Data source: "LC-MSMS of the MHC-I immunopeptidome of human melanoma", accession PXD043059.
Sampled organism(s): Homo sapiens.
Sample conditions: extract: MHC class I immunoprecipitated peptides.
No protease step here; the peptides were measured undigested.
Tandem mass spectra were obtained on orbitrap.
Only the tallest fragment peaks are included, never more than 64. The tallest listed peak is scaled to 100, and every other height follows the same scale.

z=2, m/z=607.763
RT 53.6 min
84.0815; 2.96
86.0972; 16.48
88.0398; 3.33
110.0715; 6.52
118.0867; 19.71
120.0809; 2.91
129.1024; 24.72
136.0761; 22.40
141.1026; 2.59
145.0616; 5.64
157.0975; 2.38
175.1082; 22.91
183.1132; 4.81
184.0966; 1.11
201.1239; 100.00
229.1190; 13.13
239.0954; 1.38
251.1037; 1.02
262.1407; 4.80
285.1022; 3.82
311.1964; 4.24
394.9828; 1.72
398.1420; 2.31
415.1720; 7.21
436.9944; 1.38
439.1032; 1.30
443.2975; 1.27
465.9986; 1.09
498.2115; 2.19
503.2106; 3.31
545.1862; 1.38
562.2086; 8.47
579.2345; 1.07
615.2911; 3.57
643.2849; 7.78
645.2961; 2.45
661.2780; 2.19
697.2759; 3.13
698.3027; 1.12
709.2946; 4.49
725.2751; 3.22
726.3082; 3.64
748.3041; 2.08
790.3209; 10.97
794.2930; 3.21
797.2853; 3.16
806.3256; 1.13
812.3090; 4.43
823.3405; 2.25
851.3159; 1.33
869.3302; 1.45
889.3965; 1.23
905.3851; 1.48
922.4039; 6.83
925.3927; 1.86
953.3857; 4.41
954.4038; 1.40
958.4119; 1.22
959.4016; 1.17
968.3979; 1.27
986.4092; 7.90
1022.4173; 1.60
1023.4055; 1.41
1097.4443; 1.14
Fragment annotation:
- 201.1239: a2
- 175.1082: y2
- 136.0761: Y immonium
- 118.0867: y1
- 86.0972: L/I immonium
- 229.1190: b2
- 790.3209: b6
- 562.2086: YNHM(+15.99) internal
- 986.4092: y8
- 643.2849: b5
- 415.1720: YNH internal
- 922.4039: y8-CH4SO
- 110.0715: H immonium
- 145.0616: SG internal
- 262.1407: y3
- 709.2946: y6
- 953.3857: b7
- 285.1022: HM(+15.99) internal
- 615.2911: a5
- 88.0398: a1
- 157.0975: y2-H2O
- 398.1420: M(+15.99)YS internal
- 823.3405: y7
- 925.3927: a7
- 968.3979: y8-H2O
- 1097.4443: b9
- 251.1037: YS internal
Possible sequences: {"DIYNHM(+15.99)YSGV": "99%"}
Modified residues: oxidation on M6
Chemical formula: C53H75N13O18S
Calculated mass: 1213.5074 Da
Share of listed intensity explained: 74%
Protein: F-box only protein 11 (FBXO11, Q86XK2)
Neutral mass: 1213.511 Da